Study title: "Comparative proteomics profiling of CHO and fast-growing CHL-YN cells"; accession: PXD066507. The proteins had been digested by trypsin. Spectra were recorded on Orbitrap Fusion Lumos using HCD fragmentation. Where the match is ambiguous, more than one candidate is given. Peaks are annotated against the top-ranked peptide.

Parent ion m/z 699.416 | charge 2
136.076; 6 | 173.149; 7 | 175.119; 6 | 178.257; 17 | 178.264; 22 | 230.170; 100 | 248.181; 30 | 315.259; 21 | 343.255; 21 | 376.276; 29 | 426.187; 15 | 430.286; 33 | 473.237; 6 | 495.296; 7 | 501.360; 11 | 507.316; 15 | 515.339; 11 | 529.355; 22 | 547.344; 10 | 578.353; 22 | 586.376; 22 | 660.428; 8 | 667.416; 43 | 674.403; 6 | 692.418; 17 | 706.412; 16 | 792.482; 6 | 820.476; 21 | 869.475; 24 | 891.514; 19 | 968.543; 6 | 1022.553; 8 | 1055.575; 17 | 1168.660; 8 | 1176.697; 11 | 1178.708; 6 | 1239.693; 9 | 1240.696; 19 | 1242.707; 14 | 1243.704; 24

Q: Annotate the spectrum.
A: 136.076 -> Y immonium | 230.170 -> cleaved tag | 315.259 -> a1 | 343.255 -> b1 | 376.276 -> y1 | 430.286 -> b2 | 501.360 -> a3 | 507.316 -> y2 | 529.355 -> b3 | 578.353 -> y3 | 674.403 -> b4-18 | 692.418 -> b4 | 706.412 -> y4 | 792.482 -> a5 | 820.476 -> b5 | 869.475 -> y5 | 891.514 -> b6 | 968.543 -> y6 | 1022.553 -> b7 | 1055.575 -> y7

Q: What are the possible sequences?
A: [TMT6plex]-LSVYQAMK[TMT6plex]
Confidence: almost certain